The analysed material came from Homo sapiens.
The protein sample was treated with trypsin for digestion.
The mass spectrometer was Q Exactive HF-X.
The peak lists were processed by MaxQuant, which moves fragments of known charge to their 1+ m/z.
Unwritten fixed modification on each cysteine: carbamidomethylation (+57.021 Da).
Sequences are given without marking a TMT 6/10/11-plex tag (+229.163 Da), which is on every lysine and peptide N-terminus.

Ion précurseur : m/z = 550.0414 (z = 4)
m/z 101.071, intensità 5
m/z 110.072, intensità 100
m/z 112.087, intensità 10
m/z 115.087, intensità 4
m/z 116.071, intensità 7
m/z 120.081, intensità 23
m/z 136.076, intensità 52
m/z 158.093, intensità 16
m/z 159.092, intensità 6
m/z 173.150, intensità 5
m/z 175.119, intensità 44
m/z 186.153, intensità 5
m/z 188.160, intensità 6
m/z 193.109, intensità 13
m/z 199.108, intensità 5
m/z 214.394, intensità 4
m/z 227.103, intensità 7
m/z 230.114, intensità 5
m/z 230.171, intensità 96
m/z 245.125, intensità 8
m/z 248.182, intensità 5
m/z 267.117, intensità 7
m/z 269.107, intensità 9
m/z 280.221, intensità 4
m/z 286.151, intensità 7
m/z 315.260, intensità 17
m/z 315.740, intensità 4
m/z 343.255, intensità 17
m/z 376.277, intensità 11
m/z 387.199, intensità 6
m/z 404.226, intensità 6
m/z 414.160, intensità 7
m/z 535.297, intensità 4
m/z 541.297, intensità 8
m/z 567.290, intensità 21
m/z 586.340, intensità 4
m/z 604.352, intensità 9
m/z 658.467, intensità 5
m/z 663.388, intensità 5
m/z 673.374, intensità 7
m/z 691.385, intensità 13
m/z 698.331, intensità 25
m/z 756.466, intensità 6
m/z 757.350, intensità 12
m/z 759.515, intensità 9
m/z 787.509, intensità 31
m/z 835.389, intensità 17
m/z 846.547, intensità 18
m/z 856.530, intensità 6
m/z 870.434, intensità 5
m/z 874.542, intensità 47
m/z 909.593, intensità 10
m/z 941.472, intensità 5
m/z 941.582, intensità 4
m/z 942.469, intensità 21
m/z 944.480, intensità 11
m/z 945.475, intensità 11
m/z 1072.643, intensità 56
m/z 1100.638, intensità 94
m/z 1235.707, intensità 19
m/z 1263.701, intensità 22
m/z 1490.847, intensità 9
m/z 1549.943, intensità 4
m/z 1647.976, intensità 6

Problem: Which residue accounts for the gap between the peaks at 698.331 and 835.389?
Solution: That is a gap of 137.058, so it matches histidine (H) (residue mass 137.059).

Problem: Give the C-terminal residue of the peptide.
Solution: That is arginine (R).

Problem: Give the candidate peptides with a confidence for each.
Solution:
1. KAESPEYVHMYTQR [firm]

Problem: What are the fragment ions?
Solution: Q immonium 101.071, H immonium 110.072, R-NH3 immonium 112.087, Y immonium 136.076, y1-NH3+ 158.093, y1+ 175.119, int PE-CO 199.108, int PE 227.103, int TQ 230.114, tag ion 230.171, int HM 269.107, y2-NH3+ 286.151, y3-NH3+ 387.199, y3+ 404.226, y4+ 567.290, b2+ 658.467, b8-NH3++ 673.374, y5+ 698.331, a3+ 759.515, b3+ 787.509, y6+ 835.389, a4+ 846.547, b4-H2O+ 856.530, b4+ 874.542, a6+ 1072.643, b6+ 1100.638, a7+ 1235.707, b7+ 1263.701

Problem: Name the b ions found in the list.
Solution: b2, b3, b4, b6 and b7.

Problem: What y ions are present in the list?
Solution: y1, y3, y4, y5 and y6.

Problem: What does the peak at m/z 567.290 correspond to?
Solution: Identity of m/z 567.290: y4+ - the last 4 residues (YTQR), charge 1+.

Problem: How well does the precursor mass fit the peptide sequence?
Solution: The theoretical value, m/z 550.0424, yields a relative error of -1.7 ppm.